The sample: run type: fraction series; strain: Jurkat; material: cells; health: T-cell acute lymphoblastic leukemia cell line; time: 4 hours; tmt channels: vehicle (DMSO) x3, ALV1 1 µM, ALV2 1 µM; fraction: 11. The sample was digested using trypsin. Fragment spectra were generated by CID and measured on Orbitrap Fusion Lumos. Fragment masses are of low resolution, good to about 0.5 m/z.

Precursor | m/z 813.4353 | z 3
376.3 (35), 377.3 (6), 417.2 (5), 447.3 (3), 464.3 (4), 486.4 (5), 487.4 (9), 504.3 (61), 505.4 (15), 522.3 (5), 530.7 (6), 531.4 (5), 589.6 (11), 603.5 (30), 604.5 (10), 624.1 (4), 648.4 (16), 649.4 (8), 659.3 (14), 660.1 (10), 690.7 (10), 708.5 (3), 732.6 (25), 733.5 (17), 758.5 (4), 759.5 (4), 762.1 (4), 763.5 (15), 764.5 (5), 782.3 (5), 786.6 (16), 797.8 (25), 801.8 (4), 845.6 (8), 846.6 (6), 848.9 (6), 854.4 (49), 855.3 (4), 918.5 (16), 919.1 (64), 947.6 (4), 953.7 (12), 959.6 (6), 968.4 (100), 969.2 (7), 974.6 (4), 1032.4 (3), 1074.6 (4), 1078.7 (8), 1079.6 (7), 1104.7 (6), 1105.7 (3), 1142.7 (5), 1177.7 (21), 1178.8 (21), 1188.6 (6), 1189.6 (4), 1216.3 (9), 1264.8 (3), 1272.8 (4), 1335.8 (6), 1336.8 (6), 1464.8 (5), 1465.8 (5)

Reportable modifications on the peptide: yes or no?
Yes, as follows: a TMT 6/10/11-plex tag on the N-terminus and a TMT 6/10/11-plex tag on K18.

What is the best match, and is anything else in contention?
[+229.1629]-YAAIDPSMVSAEELEVQK[+229.1629]
Confidence: 99%

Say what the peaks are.
y1	376.3
y1 M+1	377.3
b2	464.3
y2-H2O	486.4
y2-NH3	487.4
y2	504.3
y2 M+1	505.4
b9^2+	589.6
y3	603.5
y3 M+1	604.5
b10-H2O^2+	624.1
b4	648.4
b4 M+1	649.4
b11-H2O^2+	659.3
y4	732.6
b5	763.5
b5 M+1	764.5
b13^2+	797.8
y5	845.6
y5 M+1	846.6
b14^2+	854.4
b15^2+	918.5
b7	947.6
b16^2+	968.4
y6	974.6
b8	1078.7
b8 M+1	1079.6
b9	1177.7
b10	1264.8
b11	1335.8
b11 M+1	1336.8
b12	1464.8
b12 M+1	1465.8

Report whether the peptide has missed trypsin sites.
Count: 0.

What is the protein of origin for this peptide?
Maspardin (SPG21, Q9NZD8), residues 281 to 298.

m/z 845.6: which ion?
For m/z 845.6, the assignment is y5: the last 5 residues (LEVQK), charge 1+.